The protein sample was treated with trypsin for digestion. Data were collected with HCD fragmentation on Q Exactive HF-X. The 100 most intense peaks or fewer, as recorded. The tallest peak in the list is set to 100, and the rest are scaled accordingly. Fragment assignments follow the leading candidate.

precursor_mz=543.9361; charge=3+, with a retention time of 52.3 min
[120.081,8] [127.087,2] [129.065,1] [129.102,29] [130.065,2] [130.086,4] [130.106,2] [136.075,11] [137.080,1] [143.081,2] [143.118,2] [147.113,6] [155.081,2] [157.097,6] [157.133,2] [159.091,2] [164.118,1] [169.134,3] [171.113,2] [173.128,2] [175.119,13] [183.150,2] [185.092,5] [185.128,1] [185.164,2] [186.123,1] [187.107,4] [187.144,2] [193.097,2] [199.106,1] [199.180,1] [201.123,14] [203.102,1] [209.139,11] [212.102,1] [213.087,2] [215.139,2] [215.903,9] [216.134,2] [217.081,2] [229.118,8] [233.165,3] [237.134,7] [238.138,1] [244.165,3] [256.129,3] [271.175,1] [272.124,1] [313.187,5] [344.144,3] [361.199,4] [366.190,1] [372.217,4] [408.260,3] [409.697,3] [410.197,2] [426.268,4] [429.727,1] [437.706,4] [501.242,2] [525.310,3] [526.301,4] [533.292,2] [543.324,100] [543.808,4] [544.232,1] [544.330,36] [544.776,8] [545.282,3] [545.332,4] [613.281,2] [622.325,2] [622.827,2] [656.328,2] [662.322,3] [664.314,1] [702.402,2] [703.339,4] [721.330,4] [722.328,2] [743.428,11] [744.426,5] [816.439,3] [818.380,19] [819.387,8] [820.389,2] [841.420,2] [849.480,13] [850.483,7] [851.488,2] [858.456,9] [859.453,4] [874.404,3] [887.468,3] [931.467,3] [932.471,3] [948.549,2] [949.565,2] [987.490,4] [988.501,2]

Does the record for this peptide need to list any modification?
No modification to report.

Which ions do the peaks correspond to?
175.119: y1
501.242: y3
664.314: y4
721.330: y5
818.380: y6
409.697: y6 2+
931.467: y7
622.325: y10 2+
157.097: b2
272.124: b3
129.102: a2
313.187: int PSK
426.268: int PSKL
136.075: immonium Y
130.106: a2 13C
137.080: immonium Y 13C
410.197: y6 2+ 13C
622.827: y10 2+ 13C
722.328: y5 13C
819.387: y6 13C
820.389: y6 13C2
932.471: y7 13C

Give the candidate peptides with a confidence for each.
GVDDPSKLPGYYYR
ID confidence: 99%
Further peaks fit a co-eluting peptide: VEDPLSEAVK (2+, m/z 543.79): y1 147.113, b2 229.118, b3 344.144, y5 533.292, y7 743.428, y8 858.456